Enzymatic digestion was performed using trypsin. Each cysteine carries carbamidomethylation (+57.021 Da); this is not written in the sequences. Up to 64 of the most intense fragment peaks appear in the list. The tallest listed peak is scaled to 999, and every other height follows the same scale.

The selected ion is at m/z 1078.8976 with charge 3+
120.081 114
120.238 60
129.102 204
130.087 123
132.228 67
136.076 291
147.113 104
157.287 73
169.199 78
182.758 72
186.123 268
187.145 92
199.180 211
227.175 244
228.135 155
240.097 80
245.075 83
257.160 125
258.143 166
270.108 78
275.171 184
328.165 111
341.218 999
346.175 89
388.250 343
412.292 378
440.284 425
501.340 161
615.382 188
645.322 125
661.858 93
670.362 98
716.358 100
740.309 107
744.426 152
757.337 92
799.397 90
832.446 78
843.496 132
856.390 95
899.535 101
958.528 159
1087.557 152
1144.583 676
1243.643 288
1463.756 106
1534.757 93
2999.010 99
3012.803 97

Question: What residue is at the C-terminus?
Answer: Lysine, i.e. K.

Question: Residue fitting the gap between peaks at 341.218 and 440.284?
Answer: They sit 99.066 apart, and that matches valine (V) (residue mass 99.068).

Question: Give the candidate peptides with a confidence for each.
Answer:
1. LLNVPFTIADATTLTEAGYVGEDVENIIQK (0.99)

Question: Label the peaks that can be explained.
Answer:
341.218,b3
1144.583,y10
440.284,b4
412.292,a4
388.250,y3
136.076,immonium Y
1243.643,y11
227.175,b2
199.180,a2
129.102,y1-H2O
615.382,y5
275.171,y2
258.143,y2-NH3
501.340,y4
958.528,y8
228.135,LN internal
1087.557,y9
744.426,y6
843.496,y7
645.322,PFTIAD internal
257.160,y2-H2O
130.087,y1-NH3
120.081,immonium F
328.165,PFT-H2O internal
1463.756,y13
147.113,y1
1534.757,y14
346.175,PFT internal
245.075,ED internal

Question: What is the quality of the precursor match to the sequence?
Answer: The calculated m/z is 1078.8975, so the error is +0.1 ppm.

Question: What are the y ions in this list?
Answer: y1, y2, y3, y4, y5, y6, y7, y8, y9, y10, y11, y13 and y14.

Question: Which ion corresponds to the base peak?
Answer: The peak at m/z 341.218 comes from b3, that is, the first 3 residues (LLN), charge 1+.

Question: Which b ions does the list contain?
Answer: b2, b3 and b4.